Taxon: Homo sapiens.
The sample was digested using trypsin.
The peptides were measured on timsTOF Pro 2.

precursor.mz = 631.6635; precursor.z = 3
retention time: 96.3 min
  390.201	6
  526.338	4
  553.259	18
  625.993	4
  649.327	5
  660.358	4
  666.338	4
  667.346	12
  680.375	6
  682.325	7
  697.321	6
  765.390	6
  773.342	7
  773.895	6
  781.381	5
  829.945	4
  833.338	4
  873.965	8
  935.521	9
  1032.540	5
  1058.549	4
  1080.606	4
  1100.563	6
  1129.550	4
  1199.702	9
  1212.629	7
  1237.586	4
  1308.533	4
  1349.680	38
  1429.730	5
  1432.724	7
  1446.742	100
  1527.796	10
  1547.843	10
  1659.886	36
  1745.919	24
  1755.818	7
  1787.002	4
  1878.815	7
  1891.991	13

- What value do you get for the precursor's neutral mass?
  It comes to 1891.969 Da, via (m/z − 1.00728) × 3.

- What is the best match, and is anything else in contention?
  #1 FSLVPHNYGLVLYENK | high

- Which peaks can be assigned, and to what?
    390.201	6 y3
  526.338	4 unassigned
  553.259	18 y4
  625.993	4 precursor-17(3+)
  649.327	5 y5-17
  660.358	4 unassigned
  666.338	4 y5
  667.346	12 unassigned
  680.375	6 unassigned
  682.325	7 internal-PHNYGL
  697.321	6 unassigned
  765.390	6 unassigned
  773.342	7 unassigned
  773.895	6 unassigned
  781.381	5 unassigned
  829.945	4 y14(2+)
  833.338	4 unassigned
  873.965	8 unassigned
  935.521	9 y8
  1032.540	5 unassigned
  1058.549	4 unassigned
  1080.606	4 unassigned
  1100.563	6 unassigned
  1129.550	4 unassigned
  1199.702	9 unassigned
  1212.629	7 y10
  1237.586	4 unassigned
  1308.533	4 unassigned
  1349.680	38 y11
  1429.730	5 y12-17
  1432.724	7 unassigned
  1446.742	100 y12
  1527.796	10 y13-18
  1547.843	10 unassigned
  1659.886	36 unassigned
  1745.919	24 y15
  1755.818	7 unassigned
  1787.002	4 unassigned
  1878.815	7 unassigned
  1891.991	13 unassigned

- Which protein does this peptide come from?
  Protein Niban 2 (NIBAN2, Q96TA1), residues 89 to 104.

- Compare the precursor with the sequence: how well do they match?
  Error -7.7 ppm vs. calculated m/z 631.6684.

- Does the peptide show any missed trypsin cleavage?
  Zero missed sites.

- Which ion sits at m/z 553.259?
  m/z: 553.259 | Ion: y4 | Description: the last 4 residues (YENK), charge 1+